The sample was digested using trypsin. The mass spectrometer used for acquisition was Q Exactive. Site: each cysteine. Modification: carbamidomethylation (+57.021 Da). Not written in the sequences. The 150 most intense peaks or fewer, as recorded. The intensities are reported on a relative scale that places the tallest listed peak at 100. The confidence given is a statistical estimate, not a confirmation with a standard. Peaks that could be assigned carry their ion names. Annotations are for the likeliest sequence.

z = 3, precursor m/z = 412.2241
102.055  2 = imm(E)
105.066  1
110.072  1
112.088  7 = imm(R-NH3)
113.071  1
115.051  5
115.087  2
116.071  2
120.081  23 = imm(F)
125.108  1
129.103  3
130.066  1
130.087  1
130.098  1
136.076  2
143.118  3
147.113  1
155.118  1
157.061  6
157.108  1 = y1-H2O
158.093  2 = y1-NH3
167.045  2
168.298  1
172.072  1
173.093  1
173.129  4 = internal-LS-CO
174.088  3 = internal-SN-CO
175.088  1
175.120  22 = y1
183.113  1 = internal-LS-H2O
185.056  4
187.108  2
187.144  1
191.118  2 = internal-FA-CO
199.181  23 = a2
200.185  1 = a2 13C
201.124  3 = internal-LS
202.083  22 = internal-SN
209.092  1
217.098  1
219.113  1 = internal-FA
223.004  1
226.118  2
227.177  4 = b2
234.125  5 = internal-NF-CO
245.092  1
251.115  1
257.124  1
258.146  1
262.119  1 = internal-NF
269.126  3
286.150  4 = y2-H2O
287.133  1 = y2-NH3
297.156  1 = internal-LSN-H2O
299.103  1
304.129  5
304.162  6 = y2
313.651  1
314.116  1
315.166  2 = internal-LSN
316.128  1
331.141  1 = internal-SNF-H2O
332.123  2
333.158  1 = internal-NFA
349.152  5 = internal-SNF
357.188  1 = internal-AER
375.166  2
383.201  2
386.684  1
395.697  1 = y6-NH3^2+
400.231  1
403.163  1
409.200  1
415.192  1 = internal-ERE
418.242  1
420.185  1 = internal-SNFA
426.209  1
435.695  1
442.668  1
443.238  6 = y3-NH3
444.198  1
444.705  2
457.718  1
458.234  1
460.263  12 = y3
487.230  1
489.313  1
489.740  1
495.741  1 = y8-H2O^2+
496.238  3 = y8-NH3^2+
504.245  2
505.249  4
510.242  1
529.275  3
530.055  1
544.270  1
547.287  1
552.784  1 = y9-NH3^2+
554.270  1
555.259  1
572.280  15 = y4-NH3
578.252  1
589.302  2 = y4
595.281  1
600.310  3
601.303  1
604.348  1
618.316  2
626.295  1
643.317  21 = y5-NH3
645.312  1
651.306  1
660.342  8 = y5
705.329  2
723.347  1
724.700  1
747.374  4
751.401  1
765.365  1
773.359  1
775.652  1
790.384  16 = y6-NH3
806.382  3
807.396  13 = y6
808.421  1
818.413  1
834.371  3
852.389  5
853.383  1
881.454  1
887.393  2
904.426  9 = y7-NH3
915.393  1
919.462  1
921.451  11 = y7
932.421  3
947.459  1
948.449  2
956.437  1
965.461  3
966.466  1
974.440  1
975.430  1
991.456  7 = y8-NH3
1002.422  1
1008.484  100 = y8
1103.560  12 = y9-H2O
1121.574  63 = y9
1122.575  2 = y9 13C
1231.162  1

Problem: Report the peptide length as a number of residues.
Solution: The peptide is 10 residues long.

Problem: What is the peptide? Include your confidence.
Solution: ILSNFAERER
Conf.: 99%
Lower-ranked matches: none close

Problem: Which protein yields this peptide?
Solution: Large ribosomal subunit protein uL4 (rplD, A0A0B7H216, Treponema phagedenis), residues 141 to 150.

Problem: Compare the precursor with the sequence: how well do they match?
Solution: We calculate m/z 412.2228, so the error is +3.1 ppm.

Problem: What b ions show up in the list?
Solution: b2.

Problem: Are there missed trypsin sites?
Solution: The chain stayed uncut after R8, which makes 1.